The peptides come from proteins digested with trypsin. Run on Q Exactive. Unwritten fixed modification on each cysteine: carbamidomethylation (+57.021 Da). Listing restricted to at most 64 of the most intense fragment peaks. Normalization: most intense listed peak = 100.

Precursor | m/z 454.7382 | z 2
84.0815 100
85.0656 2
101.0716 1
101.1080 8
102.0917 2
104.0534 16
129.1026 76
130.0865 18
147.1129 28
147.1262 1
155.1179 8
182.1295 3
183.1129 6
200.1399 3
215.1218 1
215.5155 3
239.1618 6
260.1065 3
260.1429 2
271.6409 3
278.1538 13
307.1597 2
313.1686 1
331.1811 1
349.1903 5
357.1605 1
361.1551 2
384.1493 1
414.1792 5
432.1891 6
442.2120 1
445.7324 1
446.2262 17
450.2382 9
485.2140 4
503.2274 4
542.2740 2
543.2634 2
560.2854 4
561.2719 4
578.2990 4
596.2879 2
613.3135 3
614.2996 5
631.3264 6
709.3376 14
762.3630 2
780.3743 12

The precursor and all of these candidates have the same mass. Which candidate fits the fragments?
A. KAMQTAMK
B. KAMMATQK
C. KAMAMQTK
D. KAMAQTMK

(A)
Count of matched b and y ions: 12 for A, 7 for B, 7 for C and 9 for D.

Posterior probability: 99%
Peak annotations: K-NH3 immonium (84.08); Q immonium (101.07); a1 (101.11); M immonium (104.05); y1-H2O (129.10); y1-NH3 (130.09); y1 (147.11); b2-H2O (182.13); b2-NH3 (183.11); b2 (200.14); int(MQ) (260.11); y2-H2O (260.14); b5-H2O++ (271.64); y2 (278.15); b6-H2O++ (307.16); b3-H2O (313.17); b3 (331.18); y3 (349.19); int(MQT) (361.16); int(AMQT) (432.19); b4-NH3 (442.21); parent-H2O++ (445.73); parent-NH3++ (446.23); y4 (450.24); b5-H2O (542.27); b5-NH3 (543.26); b5 (560.29); y5-NH3 (561.27); y5 (578.30); b6-H2O (613.31); b6-NH3 (614.30); b6 (631.33); y6 (709.34); b7 (762.36); y7 (780.37)